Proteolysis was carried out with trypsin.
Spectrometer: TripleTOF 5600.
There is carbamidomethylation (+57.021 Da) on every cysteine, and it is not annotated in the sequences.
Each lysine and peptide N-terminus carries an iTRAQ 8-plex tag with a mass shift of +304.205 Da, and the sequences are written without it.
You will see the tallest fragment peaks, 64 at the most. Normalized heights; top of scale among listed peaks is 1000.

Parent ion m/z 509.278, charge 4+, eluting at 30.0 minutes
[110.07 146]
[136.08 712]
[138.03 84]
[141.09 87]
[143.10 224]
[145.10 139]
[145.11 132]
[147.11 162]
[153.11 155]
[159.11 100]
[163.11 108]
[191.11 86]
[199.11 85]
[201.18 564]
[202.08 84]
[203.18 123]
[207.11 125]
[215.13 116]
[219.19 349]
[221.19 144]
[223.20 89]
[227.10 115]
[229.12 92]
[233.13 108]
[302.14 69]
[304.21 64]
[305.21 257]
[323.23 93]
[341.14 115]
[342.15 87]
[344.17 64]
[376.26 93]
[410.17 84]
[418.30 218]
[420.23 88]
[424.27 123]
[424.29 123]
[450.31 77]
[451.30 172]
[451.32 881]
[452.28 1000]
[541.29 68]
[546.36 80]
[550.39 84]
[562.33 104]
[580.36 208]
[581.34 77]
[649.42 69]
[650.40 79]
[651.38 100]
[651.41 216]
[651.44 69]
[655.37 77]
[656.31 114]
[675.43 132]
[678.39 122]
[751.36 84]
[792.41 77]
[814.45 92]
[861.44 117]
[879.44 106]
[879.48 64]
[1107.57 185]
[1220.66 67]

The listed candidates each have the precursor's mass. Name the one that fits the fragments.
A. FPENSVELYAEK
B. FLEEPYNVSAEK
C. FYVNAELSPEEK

A; FPENSVELYAEK. The counts of b and y ions that match are 10 for A, 4 for B and 3 for C.

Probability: 99%
What each peak is:
b(1)+: 452.28
y(1)+: 451.32
imm Y: 136.08
intact tag: 305.21
y(3)+: 651.41
y(2)+: 580.36
b(7)+: 1107.57
a(1)+: 424.29
b(3)+: 678.39
b(5)-H2O+: 861.44
b(5)+: 879.44
y(4)+: 814.45
b(4)+: 792.41
b(8)+: 1220.66